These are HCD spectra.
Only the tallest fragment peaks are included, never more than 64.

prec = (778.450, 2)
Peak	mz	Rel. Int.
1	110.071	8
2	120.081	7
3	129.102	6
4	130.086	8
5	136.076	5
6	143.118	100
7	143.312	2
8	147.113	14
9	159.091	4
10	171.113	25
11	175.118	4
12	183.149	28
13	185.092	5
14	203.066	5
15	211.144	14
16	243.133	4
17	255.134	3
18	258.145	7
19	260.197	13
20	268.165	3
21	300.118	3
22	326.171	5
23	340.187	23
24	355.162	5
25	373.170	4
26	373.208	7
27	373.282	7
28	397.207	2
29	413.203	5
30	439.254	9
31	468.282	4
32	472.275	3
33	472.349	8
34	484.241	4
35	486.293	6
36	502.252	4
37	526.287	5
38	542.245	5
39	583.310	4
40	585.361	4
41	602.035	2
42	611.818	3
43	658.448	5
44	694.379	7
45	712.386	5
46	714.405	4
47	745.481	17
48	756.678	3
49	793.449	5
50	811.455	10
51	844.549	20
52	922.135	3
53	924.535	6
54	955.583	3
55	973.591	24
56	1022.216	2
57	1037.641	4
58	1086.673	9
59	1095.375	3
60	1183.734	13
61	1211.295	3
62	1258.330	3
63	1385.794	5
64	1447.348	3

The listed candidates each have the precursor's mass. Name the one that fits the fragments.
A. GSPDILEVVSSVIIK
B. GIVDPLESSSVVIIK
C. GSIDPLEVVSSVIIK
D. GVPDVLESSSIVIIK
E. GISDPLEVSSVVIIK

E, peptide GISDPLEVSSVVIIK. Matches among the b and y ions: 9 for A, 8 for B, 12 for C, 4 for D and 15 for E.

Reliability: 0.99
Interpreted peaks:
- y1, 147.11
- y2, 260.20
- y3, 373.28
- y4, 472.35
- y6, 658.45
- y7, 745.48
- y8, 844.55
- y9, 973.59
- y10, 1086.67
- y11, 1183.73
- y13, 1385.79
- b2, 171.11
- b3, 258.15
- b4, 373.17
- b6, 583.31
- y1-H2O, 129.10
- y1-NH3, 130.09
- y9-H2O, 955.58
- b4-H2O, 355.16
- a2, 143.12
- internal-PL-CO, 183.15
- internal-SD, 203.07
- internal-PL, 211.14
- internal-LE, 243.13
- internal-SDP, 300.12
- internal-DPL, 326.17
- internal-PLE, 340.19
- internal-VSSV, 373.21
- internal-ISDP, 413.20
- internal-PLEV, 439.25
- internal-PLEVS, 526.29